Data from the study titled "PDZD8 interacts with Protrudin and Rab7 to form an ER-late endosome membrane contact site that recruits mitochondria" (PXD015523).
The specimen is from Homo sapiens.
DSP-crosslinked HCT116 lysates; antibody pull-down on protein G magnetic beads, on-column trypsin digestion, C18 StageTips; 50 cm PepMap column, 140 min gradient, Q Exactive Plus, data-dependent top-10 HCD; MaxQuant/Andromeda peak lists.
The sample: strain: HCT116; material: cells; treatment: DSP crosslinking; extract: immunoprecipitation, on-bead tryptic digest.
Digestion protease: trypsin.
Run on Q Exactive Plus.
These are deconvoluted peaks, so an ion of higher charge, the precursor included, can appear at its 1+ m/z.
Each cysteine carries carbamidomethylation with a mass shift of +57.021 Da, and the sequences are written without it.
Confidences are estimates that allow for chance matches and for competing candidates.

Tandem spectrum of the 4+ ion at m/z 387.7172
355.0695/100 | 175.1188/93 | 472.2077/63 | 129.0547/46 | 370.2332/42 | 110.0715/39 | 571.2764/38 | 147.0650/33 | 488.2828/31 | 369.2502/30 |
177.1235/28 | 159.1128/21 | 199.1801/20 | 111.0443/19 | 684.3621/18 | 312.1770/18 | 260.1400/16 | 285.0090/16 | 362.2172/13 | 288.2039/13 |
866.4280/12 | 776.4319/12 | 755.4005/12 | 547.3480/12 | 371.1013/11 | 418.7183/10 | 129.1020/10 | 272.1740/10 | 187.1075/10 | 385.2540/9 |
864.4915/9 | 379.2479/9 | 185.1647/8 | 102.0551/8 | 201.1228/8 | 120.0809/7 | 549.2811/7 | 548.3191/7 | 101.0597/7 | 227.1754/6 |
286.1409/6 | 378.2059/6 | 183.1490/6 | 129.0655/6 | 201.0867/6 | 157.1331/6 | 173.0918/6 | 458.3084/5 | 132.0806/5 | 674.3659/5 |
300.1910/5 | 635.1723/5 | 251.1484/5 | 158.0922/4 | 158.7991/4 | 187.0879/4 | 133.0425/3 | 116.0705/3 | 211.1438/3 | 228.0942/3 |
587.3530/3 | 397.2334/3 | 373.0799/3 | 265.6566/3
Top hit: KLHVSVEALVCHR [0.99]
Calculated monoisotopic mass: 1546.8402 Da
Explained intensity: 38%
Bonds covered: 7 of 12
Protein: Sorting nexin-2 (SNX2, O60749)
Protein positions: 322-334
Measured neutral mass: 1546.840 Da
Assigned peaks: y1 at 175.1188; y2 at 312.1770; y3 at 472.2077; y4 at 571.2764; y4^2 at 286.1409; y5 at 684.3621; y6 at 755.4005; y6^2 at 378.2059; b3 at 379.2479; b7^2 at 397.2334; b8 at 864.4915; y1-NH3 at 158.0922; y3-NH3^2 at 228.0942; y7-H2O at 866.4280; b3-NH3 at 362.2172; b5-NH3 at 548.3191; b7-NH3 at 776.4319; E immonium at 102.0551; H immonium at 110.0715; C(cam) immonium at 133.0425